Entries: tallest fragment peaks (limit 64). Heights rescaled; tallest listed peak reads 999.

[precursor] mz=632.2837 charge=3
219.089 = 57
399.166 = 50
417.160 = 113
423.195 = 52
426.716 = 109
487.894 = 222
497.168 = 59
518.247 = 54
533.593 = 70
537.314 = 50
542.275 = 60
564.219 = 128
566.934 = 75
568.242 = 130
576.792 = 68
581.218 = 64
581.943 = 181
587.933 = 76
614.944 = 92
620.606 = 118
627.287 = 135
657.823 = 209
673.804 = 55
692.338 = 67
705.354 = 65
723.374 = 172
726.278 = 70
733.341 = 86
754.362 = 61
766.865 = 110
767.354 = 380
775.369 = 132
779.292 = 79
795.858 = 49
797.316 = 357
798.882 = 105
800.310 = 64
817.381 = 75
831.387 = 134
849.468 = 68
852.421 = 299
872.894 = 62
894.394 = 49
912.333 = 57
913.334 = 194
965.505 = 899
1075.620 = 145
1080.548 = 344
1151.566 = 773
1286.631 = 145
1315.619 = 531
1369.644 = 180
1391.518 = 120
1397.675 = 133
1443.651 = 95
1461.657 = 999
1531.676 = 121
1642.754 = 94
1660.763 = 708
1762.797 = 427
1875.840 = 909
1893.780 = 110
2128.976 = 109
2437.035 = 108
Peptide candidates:
  TKGHLDAELDAYM(ox)AQTD | very strong, 99%
PTMs: oxidation on M13; Monoisotopic mass: 1893.8415 Da; Precursor mass error: -6.4 ppm; Cleavages seen: 10 of 16; Protein: Chromatin target of PRMT1 protein (CHTOP, Q9Y3Y2); Location: 227-243; Observed mass: 1893.829 Da; Order not shown by the fragments: T1-L5, D6-A7, T16-D17
Marked peaks: 417.160 y4-NH3, 426.716 b8++, 497.168 internal DAYM(ox), 537.314 b5, 581.218 y5, 657.823 b12++, 705.354 b7-H2O, 723.374 b7, 726.278 y6-H2O, 766.865 b14++, 797.316 y7-H2O, 852.421 b8, 872.894 b16-NH3++, 912.333 y8-H2O, 913.334 y8-NH3, 965.505 b9, 1080.548 b10, 1151.566 b11, 1397.675 b13-CH4SO, 1443.651 b13-H2O, 1461.657 b13, 1642.754 b15-H2O, 1660.763 b15

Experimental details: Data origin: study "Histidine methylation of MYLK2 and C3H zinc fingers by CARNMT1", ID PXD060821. Organisms in this study: Caenorhabditis elegans and Homo sapiens. Experimental condition: strain: Flp-In T-REx 293 (HEK293-derived). Proteolytic enzyme: trypsin. Data were collected on timsTOF Pro.